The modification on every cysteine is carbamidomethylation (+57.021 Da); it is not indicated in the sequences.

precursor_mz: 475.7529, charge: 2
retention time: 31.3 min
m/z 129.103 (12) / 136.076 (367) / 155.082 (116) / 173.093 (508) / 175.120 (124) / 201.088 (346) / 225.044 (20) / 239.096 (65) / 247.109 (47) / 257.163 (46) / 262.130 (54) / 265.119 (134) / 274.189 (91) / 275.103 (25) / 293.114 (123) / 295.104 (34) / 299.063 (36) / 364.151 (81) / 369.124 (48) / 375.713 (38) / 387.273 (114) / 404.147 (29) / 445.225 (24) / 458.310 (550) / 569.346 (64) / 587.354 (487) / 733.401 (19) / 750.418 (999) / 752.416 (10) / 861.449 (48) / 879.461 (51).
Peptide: AEYEAIVR
Match probability: 99%
Also possible: -
Theoretical neutral mass: 949.4869 Da
Precursor error: +4.6 ppm
Backbone bonds with an ion: 7 of 7
Neutral mass: 949.491 Da
Assigned peaks: 136.076 -> imm. Y; 173.093 -> a_2+; 175.120 -> y_1+; 201.088 -> b_2+; 257.163 -> y_2-NH3+; 265.119 -> int. EY-CO; 274.189 -> y_2+; 275.103 -> int. EY-H2O; 293.114 -> int. EY; 364.151 -> b_3+; 375.713 -> y_6++; 387.273 -> y_3+; 458.310 -> y_4+; 569.346 -> y_5-H2O+; 587.354 -> y_5+; 750.418 -> y_6+; 861.449 -> y_7-H2O+; 879.461 -> y_7+

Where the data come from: Sample source (organism): Homo sapiens. Digestion enzyme: trypsin. The experiment used HCD for fragmentation.